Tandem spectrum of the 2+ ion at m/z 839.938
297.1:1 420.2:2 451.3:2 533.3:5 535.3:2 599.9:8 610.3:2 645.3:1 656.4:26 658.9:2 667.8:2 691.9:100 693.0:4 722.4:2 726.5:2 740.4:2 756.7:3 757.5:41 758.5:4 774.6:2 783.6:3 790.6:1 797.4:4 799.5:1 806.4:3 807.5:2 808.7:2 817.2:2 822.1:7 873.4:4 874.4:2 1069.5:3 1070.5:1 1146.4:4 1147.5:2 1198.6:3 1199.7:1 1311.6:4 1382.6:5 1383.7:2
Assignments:
297.1 → y2
420.2 → b1
533.3 → b2
599.9 → b8²⁺
610.3 → y5
656.4 → b9²⁺
740.4 → b4-H2O
806.4 → y7
807.5 → y7 M+1
873.4 → b5
874.4 → b5 M+1
1069.5 → b7
1070.5 → b7 M+1
1146.4 → y10
1147.5 → y10 M+1
1198.6 → b8
1199.7 → b8 M+1
1311.6 → b9
1382.6 → b10
1383.7 → b10 M+1
Leading candidate: (tmtpro)-DLPQDPVELAMF (90%)
Chemical formula: C70[13C]7H120N14[15N]2O23S; Theoretical neutral mass: 1677.8608 Da; Explained intensity: 30%; Backbone bonds with an ion: 7 of 11; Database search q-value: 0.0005; Species: Homo sapiens; Termini: one end was not made by the enzyme

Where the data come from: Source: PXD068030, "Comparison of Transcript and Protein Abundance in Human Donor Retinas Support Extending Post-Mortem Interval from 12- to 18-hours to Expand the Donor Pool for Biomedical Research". Source organism: Homo sapiens. Conditions of this sample: material: retina (macular punch inferior to fovea); mixed in multiplex: post-mortem interval 12 h and 18 h, 7 donors; fraction: high pH fraction 21% acetonitrile. The proteins were cleaved with trypsin. The mass spectrometer used was Orbitrap Eclipse, with CID as the fragmentation method. Fragment tolerance: 0.5 m/z.